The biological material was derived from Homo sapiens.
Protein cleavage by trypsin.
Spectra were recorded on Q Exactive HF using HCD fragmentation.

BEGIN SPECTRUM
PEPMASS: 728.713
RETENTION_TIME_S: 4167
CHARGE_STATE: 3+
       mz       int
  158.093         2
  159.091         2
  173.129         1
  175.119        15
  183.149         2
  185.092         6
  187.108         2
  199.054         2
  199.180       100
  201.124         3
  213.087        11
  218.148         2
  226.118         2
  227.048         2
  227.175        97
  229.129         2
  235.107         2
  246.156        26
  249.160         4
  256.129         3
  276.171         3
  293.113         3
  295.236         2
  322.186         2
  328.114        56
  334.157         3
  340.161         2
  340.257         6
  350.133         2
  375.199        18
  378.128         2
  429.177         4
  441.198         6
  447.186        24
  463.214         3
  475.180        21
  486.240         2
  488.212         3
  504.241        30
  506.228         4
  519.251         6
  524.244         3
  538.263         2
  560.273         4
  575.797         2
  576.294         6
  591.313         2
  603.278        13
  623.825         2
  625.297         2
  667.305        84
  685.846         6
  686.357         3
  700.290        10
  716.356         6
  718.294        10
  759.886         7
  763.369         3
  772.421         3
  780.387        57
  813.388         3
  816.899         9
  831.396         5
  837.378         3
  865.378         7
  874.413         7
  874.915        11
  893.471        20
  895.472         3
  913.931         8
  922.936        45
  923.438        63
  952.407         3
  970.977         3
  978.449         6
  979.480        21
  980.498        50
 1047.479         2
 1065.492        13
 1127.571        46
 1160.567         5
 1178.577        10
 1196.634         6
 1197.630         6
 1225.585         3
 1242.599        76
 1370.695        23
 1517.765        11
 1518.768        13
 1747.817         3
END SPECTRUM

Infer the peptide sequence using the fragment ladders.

Converting the precursor at m/z 728.713 (3+) to neutral mass gives 2183.117 Da.

y-ion ladder, read starting at the C-terminus, from H2O plus a proton (19.018):
y1 175.119: +156.101 = R
y2 246.156: +71.037 = A
y3 375.199: +129.043 = E
y4 504.241: +129.042 = E
y5 667.305: +163.064 = Y
y6 780.387: +113.082 = L/I
y7 893.471: +113.084 = L/I
y8 980.498: +87.027 = S
y9 1127.571: +147.073 = F
y10 1242.599: +115.028 = D
y11 1370.695: +128.096 = K
y12 1517.765: +147.070 = F
y14 1747.817: +230.052 = maybe D + D
Intact peptide (MH+) less the final y ion: 436.31 = a gap of unknown composition

The b series is read from the N-terminus and starts from a proton (1.007):
b2 227.175: +226.168 = maybe L/I + L/I
b3 340.257: +113.082 = L/I

From b 340.257, y 1747.817 and the neutral mass: 97.06 = P

Reading, N- to C-terminus: [gap 226.168]LP[gap 230.052]FKDFSLLYEEAR (unresolved stretches are given as masses). Any L could be I.

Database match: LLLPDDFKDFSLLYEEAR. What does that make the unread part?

226.168 = LL (calculated 226.168)
230.052 = DD (calculated 230.054)
Total: 2183.115 Da calculated, 2183.117 Da from the precursor.

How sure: near certain
Peak annotations:
158.093  y(1)-NH3
173.129  internal SL-CO
175.119  y(1)
185.092  internal PD-CO
199.180  a(2)
201.124  internal SL
213.087  internal PD
227.175  b(2)
229.129  y(2)-NH3
235.107  internal FS
246.156  y(2)
276.171  internal FK
293.113  internal YE
328.114  internal PDD
334.157  y(5)++
340.257  b(3)
350.133  internal DFS
375.199  y(3)
378.128  internal DDF
441.198  internal LPDD
475.180  internal PDDF
504.241  y(4)
538.263  internal FKDF
603.278  internal PDDFK
667.305  y(5)
685.846  y(11)++
780.387  y(6)
816.899  y(13)++
874.413  y(14)++
874.915  y(14)++ isotope
893.471  y(7)
913.931  y(15)-H2O++
922.936  y(15)++
923.438  y(15)++ isotope
979.480  y(16)++
980.498  y(8)
1127.571  y(9)
1242.599  y(10)
1370.695  y(11)
1517.765  y(12)
1518.768  y(12) isotope
1747.817  y(14)